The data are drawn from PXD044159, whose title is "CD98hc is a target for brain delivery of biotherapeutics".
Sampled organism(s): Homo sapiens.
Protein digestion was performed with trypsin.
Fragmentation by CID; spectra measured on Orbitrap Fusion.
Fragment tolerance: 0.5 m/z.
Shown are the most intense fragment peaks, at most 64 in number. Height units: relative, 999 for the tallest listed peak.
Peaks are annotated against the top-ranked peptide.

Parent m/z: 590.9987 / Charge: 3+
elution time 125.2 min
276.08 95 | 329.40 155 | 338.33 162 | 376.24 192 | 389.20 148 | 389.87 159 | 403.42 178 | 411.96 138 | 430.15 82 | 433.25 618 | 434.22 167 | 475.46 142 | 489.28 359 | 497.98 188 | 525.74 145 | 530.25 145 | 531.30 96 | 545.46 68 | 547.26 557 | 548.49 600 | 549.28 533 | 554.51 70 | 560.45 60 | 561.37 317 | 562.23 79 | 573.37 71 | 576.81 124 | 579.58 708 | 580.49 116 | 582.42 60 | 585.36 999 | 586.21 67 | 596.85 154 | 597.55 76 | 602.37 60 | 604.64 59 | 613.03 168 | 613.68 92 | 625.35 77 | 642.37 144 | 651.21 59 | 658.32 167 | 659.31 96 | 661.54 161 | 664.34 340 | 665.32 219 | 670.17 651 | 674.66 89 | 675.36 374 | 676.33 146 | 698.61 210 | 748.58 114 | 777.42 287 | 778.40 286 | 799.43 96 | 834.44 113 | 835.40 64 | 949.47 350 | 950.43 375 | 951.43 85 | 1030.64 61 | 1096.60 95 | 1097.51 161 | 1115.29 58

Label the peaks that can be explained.
376.24,y(1) +K[TMT6plex]
433.25,y(2) +G
547.26,y(3) +N
675.36,y(4) +Q
338.33,y(4)^2+
497.98,y(7)^2+ +GDF
554.51,y(8)^2+ +I
664.34,b(4)
777.42,b(5) +I
834.44,b(6) +G
949.47,b(7) +D
475.46,b(7)^2+
1096.60,b(8) +F
548.49,b(8)^2+
613.03,b(9)^2+ +Q
670.17,b(10)^2+ +N
698.61,b(11)^2+ +G
530.25,y(3)-17
658.32,y(4)-17
545.46,y(8)-18^2+
434.22,y(2) M+1
676.33,y(4) M+1
835.40,b(6) M+1

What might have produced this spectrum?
{"[TMT6plex]-SFSIIGDFQNGK[TMT6plex]": "99%"}

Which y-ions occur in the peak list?
y1, y2, y3, y4, y7 and y8.